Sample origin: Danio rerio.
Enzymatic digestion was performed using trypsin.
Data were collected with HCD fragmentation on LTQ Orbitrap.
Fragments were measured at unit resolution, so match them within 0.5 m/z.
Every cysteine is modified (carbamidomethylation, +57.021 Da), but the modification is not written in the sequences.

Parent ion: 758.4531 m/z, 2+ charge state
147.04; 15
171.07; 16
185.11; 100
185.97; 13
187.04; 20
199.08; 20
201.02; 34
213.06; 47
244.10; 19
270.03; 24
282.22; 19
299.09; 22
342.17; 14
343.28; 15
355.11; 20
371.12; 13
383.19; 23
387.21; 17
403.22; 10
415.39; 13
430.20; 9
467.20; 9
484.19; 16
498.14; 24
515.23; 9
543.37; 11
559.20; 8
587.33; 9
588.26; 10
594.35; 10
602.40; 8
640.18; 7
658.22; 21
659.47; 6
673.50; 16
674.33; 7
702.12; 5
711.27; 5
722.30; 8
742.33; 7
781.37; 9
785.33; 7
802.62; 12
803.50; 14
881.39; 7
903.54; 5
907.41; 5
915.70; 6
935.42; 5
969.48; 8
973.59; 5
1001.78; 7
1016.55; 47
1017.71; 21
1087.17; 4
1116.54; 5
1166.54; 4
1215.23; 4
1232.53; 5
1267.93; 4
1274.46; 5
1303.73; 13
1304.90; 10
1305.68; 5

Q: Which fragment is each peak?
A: 185.11 = a2, 213.06 = b2, 1016.55 = y10, 383.19 = b4-H2O, 1017.71 = y10 iso1, 282.22 = b3-H2O, 673.50 = y7, 484.19 = y5-NH3, 147.04 = y1, 342.17 = y3-NH3, 1303.73 = y13, 802.62 = y8, 1304.90 = y13 iso1, 430.20 = y4, 602.40 = y6, 785.33 = y8-NH3, 674.33 = y7 iso1, 915.70 = y9

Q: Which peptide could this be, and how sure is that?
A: VISTVTLEATAAVLK [99%]

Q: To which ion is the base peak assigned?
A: The annotation at m/z 185.11 is a2, which stands for the first 2 residues (VI), charge 1+, minus CO.